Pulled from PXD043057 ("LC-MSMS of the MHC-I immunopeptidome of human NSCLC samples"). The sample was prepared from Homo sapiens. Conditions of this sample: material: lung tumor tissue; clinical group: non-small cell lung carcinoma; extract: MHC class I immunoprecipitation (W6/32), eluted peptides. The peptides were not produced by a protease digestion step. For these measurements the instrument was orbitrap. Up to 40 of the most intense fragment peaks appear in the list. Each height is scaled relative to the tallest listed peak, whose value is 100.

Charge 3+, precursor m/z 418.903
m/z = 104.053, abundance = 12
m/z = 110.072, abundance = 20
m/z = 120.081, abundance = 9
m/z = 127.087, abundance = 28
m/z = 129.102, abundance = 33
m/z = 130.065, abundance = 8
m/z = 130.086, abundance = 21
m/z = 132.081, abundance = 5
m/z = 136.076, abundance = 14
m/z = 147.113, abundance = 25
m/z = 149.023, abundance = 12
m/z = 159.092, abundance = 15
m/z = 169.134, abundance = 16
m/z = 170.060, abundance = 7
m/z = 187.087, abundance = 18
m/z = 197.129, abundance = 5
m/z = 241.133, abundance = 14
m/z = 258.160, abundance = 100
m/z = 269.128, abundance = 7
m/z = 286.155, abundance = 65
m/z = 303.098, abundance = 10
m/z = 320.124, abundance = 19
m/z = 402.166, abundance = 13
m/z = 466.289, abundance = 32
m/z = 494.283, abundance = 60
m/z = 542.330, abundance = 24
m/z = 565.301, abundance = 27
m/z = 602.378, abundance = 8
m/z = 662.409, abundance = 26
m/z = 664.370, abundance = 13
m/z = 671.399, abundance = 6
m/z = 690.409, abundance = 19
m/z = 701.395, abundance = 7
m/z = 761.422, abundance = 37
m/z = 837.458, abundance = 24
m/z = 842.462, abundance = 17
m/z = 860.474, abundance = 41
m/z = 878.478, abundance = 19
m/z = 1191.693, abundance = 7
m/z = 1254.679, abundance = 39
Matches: {"SRIHPVSTMVK": 0.99}
Modifications: none
Elemental formula: C54H95N17O15S
Bond coverage: 5 of 10
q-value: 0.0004
Precursor neutral mass: 1253.687 Da
Order not fixed by the main ion series: S1-H4, S7-T8, M9-V10
Ions assigned: immonium M 104.053 | immonium H 110.072 | y1-18 129.102 | y1-17 130.086 | y1 147.113 | a4 466.289 | b4 494.283 | y5 565.301 | a6 662.409 | y6 664.370 | b6 690.409 | y7 761.422 | b8-18 860.474 | b8 878.478